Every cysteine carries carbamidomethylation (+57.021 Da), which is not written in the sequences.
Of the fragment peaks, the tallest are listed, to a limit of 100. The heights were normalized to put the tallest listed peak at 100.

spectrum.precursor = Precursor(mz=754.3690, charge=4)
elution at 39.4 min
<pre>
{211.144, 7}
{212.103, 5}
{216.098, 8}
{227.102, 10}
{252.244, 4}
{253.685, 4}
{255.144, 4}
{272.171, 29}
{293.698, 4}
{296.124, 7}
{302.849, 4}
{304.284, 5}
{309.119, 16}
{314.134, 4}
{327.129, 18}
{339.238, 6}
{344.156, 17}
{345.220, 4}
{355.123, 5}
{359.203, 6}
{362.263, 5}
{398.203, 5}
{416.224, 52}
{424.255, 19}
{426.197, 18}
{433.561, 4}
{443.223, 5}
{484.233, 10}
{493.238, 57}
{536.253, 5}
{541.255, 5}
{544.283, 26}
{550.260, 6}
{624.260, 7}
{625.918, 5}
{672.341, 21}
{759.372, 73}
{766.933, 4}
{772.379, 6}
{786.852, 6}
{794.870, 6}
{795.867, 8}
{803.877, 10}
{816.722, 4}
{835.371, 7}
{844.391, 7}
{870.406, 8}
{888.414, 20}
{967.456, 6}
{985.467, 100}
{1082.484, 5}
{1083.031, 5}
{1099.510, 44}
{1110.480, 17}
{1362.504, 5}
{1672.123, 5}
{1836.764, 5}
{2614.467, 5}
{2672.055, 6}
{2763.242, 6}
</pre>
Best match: QSQVSELKYEGNWGPLVNPESQQGSPR - 0.99
Mods: none
Theoretical neutral mass: 3013.4530 Da
Explained intensity: 78%
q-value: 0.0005
Protein's organism: Glycine max
Peak assignments: 211.144 [int PL]; 212.103 [int NP]; 216.098 [b2]; 227.102 [int PE]; 255.144 [y2-NH3]; 272.171 [y2]; 296.124 [int PES-H2O]; 314.134 [int PES]; 327.129 [b3-NH3]; 344.156 [b3]; 359.203 [y3]; 416.224 [y4]; 424.255 [int PLVN]; 426.197 [b4-NH3]; 443.223 [b4]; 484.233 [y9-H2O++]; 493.238 [y9++]; 541.255 [y10-H2O++]; 544.283 [y5]; 550.260 [y10++]; 672.341 [y6]; 759.372 [y7]; 772.379 [b7]; 794.870 [b14-H2O++]; 803.877 [b14++]; 870.406 [y8-H2O]; 888.414 [y8]; 967.456 [y9-H2O]; 985.467 [y9]; 1082.484 [y10-NH3]; 1099.510 [y10]

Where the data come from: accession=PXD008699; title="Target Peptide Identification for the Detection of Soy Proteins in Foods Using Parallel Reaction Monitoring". Source species: Glycine max. Conditions of this sample: material: seed (soy ingredient); extract: Tris-HCl urea DTT PVPP buffer, tryptic digest. Digestion enzyme: trypsin. Peptides were fragmented with HCD and the spectra were recorded on Q Exactive.